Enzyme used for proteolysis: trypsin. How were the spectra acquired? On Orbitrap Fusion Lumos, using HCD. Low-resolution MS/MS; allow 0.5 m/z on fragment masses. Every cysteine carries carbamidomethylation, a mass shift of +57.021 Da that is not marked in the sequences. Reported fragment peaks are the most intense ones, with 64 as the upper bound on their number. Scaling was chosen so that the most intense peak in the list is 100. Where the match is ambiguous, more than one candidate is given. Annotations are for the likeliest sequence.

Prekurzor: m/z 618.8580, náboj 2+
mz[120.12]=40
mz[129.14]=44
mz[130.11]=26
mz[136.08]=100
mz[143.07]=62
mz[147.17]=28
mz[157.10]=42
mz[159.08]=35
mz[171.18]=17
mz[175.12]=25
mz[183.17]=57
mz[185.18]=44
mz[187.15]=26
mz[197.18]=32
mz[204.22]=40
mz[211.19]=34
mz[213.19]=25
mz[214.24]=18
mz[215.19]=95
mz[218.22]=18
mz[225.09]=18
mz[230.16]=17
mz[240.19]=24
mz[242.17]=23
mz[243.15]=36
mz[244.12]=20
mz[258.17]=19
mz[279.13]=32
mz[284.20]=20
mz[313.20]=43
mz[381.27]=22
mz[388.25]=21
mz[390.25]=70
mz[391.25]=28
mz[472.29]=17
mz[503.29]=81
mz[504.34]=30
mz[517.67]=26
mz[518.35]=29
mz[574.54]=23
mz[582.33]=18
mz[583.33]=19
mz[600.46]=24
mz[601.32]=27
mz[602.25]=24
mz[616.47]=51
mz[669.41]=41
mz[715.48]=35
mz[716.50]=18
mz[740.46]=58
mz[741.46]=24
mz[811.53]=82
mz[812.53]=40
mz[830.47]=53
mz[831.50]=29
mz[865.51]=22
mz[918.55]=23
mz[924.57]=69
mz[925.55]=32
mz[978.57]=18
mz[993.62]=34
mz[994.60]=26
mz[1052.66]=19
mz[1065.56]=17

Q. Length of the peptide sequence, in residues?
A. Number of residues: 11.

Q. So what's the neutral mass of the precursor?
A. The calculation (m/z − 1.00728) × 2 returns 1235.701 Da.

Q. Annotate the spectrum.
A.
| m/z | ion |
|---|---|
| 120.12 | immonium F |
| 157.10 | a2 or y1-H2O |
| 175.12 | y1 |
| 185.18 | b2 |
| 313.20 | b3 |
| 574.54 | y10-H2O 2+ |
| 582.33 | y4 |
| 583.33 | y10 2+ |
| 669.41 | y5 |
| 740.46 | y6 |
| 741.46 | y6 13C |
| 811.53 | y7 |
| 812.53 | y7 13C |
| 924.57 | y8 |
| 925.55 | y8 13C |
| 1052.66 | y9 |

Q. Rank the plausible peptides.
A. ALQLAASFLFR (confidence 99%)